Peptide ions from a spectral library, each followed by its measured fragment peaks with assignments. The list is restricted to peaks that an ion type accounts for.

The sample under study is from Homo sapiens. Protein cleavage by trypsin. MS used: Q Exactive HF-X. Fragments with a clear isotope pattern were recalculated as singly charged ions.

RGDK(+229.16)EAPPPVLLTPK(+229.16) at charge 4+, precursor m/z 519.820
112.087/311 "R-NH3 immonium"
187.145/219 "int(LT-CO)"
215.140/387 "int(LT)"
230.171/6235 "whole tag"
237.169/1816 "y2++"
329.158/492 "b3"
376.277/4152 "y1"
473.293/236 "int(DK(+229.16))"
473.330/7992 "y2"
487.307/455 "int(K(+229.16)E)"
574.378/920 "y3"
686.417/239 "b4"
687.465/302 "y4"
815.459/1849 "b5"
858.503/615 "a6"
886.497/9999 "b6"
983.549/4533 "b7"
1052.609/295 "a8"
1080.603/5371 "b8"
1149.657/547 "a9"
1177.656/4340 "b9"
1248.730/3852 "a10"
1276.725/7558 "b10"
1361.815/718 "a11"
1389.810/2639 "b11"
Conf.: secure, 99%

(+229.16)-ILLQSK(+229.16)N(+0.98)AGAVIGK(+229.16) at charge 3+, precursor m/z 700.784
101.071/383 "Q immonium"
230.171/9999 "whole tag"
299.173/322 "int(AGAV)"
315.261/1593 "a1"
343.256/2912 "b1"
376.277/3315 "y1"
433.299/2190 "y2"
456.340/1543 "b2"
546.383/1553 "y3"
560.327/233 "int(SK(+229.16)N(+0.98))"
569.425/933 "b3"
645.453/430 "y4"
688.385/304 "int(QSK(+229.16)N(+0.98))"
697.484/638 "b4"
773.512/601 "y6"
844.549/3269 "y7"
959.576/332 "y8"
1141.775/456 "b6"
1256.803/5512 "b7"
1327.842/334 "b8"
1384.862/245 "b9"
1427.901/246 "a10"
1455.900/699 "b10"
1531.928/348 "y11"
1554.971/436 "b11"
1758.097/691 "y13"
Conf.: secure, 99%